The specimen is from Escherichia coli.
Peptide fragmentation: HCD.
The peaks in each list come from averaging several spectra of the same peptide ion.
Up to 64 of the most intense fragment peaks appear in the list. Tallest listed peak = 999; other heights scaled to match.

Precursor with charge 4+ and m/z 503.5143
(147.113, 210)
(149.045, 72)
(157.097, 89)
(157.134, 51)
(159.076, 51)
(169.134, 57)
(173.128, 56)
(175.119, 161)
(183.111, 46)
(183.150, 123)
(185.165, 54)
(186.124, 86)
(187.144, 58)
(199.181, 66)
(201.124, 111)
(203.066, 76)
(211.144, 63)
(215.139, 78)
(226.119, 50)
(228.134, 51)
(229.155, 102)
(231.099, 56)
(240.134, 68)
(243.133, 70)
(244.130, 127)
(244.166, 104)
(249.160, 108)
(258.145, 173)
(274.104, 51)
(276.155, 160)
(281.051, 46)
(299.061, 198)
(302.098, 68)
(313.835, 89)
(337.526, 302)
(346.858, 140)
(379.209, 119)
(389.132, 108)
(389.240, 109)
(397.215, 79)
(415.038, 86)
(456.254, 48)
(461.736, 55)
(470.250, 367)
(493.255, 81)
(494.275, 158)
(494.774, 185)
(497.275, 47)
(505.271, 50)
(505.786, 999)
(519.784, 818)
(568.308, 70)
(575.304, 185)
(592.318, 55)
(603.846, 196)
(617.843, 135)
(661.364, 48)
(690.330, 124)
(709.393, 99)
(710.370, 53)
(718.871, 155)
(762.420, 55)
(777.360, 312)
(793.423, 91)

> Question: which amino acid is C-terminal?
Lysine (K)

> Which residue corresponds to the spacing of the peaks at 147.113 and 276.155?
The distance between the peaks is 129.042, which fits the residue mass of glutamate (E), 129.043.

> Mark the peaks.
y(1) 147.113, y(2) 276.155, y(3) 389.240, y(5) 575.304, y(6) 690.330, y(7) 777.360, b(7)^2+ 470.250, b(7)^3+ 313.835, b(8)^2+ 519.784, b(8)^3+ 346.858, b(9)^2+ 568.308, b(9)^3+ 379.209, b(10)^2+ 617.843, b(11)^2+ 661.364, b(12)^2+ 718.871, y(2)-H2O 258.145, b(7)-NH3^2+ 461.736, int SD 203.066, int IE-CO 215.139, int IE 243.133, int SDA 274.104, int DAD 302.098, int SDAD 389.132

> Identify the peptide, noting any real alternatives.
HIRDRFNVPVSDADIEK [confident]

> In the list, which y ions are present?
y1, y2, y3, y5, y6 and y7.

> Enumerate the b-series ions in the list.
b7, b8, b9, b10, b11 and b12.